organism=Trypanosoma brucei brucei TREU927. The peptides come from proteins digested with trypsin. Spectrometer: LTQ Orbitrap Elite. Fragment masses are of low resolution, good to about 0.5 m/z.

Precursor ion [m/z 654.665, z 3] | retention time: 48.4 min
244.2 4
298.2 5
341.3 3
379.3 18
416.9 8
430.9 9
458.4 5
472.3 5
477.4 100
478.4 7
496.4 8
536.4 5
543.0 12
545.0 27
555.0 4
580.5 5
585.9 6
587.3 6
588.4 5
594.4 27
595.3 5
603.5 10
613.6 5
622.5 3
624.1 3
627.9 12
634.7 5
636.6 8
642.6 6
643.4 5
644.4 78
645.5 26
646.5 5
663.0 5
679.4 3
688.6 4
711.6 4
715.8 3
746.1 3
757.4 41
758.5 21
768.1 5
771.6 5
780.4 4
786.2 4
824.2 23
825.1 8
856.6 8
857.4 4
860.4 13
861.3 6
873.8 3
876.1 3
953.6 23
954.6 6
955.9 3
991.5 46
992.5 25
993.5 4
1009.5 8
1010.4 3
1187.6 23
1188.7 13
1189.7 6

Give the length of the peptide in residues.
17 residues.

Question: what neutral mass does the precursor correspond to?
Take the m/z, subtract 1.00728, multiply what remains by 3, and you get 1960.973 Da.

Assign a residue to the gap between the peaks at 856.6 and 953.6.
The residue matching the gap of 97.0 is proline (P), residue mass 97.1.

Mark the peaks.
m/z 244.2: y2 +PK
m/z 472.3: y4 +VE
m/z 587.3: y5 +D
m/z 644.4: y6 +G
m/z 757.4: y7 +L
m/z 379.3: y7^2+
m/z 856.6: y8 +V
m/z 953.6: y9 +P
m/z 477.4: y9^2+
m/z 543.0: y10^2+ +M
m/z 780.4: y14^2+
m/z 824.2: y15^2+ +S
m/z 1009.5: b8
m/z 603.5: b10^2+ +PV
m/z 688.6: b12^2+ +LG
m/z 746.1: b13^2+ +D
m/z 298.2: b2-H2O
m/z 991.5: b8-H2O
m/z 545.0: b9-H2O^2+
m/z 1187.6: b10-H2O
m/z 594.4: b10-H2O^2+
m/z 860.4: b7-H2O or b15^2+
m/z 645.5: y6 isotope
m/z 758.5: y7 isotope
m/z 857.4: y8 isotope
m/z 954.6: y9 isotope
m/z 992.5: b8-H2O isotope
m/z 1010.4: b8 isotope
m/z 1188.7: b10-H2O isotope

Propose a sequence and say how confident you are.
EWSQHPLMPVLGDVEPK
Assignment confidence: 99%

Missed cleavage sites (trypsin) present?
Missed cleavages: none.

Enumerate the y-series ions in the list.
y2, y4, y5, y6, y7, y8, y9, y10, y14 and y15.

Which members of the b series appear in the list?
b8, b10, b12 and b13.

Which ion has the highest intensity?
That's y9^2+ at m/z 477.4, in other words the last 9 residues (PVLGDVEPK), charge 2+.